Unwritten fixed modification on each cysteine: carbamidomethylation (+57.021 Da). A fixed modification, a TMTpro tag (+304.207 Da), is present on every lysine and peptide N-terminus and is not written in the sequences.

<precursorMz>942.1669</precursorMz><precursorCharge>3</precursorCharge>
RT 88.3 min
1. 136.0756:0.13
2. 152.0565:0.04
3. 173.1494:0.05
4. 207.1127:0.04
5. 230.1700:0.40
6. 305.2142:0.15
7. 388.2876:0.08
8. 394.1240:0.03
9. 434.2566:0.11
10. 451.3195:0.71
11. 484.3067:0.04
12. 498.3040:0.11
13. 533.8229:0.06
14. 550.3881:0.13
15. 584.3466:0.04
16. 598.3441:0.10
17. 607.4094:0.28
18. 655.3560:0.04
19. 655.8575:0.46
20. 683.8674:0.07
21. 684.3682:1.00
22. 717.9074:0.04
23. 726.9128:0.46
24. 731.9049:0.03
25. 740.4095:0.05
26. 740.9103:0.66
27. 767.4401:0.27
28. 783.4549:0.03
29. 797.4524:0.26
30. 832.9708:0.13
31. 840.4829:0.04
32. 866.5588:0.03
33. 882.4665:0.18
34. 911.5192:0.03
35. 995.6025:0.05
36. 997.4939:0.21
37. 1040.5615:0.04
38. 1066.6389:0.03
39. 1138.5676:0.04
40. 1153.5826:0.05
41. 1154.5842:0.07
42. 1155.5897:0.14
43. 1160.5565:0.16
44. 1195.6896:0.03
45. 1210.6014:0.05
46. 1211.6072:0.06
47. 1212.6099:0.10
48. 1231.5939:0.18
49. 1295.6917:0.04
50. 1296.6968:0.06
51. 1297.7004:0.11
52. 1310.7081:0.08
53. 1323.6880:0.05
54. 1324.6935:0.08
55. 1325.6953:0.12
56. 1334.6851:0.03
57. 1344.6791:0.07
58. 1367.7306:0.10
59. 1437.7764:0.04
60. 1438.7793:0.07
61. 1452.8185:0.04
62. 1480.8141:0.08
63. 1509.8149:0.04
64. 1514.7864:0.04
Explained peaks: {"y1+": 451.3195, "y2+": 550.3881, "y3+": 607.4094, "y4+": 767.4401, "y5+": 882.4665, "y6+": 997.4939, "y7+": 1160.5565, "y8+": 1231.5939, "y9+": 1344.6791, "y11+": 1514.7864, "b1+": 434.2566, "b2+": 866.5588, "b3+": 995.6025, "b3++": 498.3040, "b4+": 1066.6389, "b4++": 533.8229, "b5+": 1195.6896, "b5++": 598.3441, "b6+": 1310.7081, "b6++": 655.8575, "b7+": 1367.7306, "b7++": 684.3682, "b8+": 1480.8141, "b8++": 740.9103, "b9++": 797.4524, "b10++": 832.9708, "b8-H2O++": 731.9049, "a8+": 1452.8185, "int. YDD": 394.1240, "imm. Y": 136.0756, "whole tag": 305.2142}
Match: EKEAEDGIIAYDDCGVK [99%]
Formula: C104[13C]21H201N23[15N]6O41S; Monoisotopic mass: 2823.4782 Da; Bond coverage: 16 of 16; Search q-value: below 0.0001; Taxon: Homo sapiens

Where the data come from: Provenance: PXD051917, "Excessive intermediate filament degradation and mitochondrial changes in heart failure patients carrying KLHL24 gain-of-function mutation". Species: Homo sapiens. Proteins were subjected to digestion with trypsin. The instrument was Orbitrap Exploris 480, and the fragmentation method was HCD.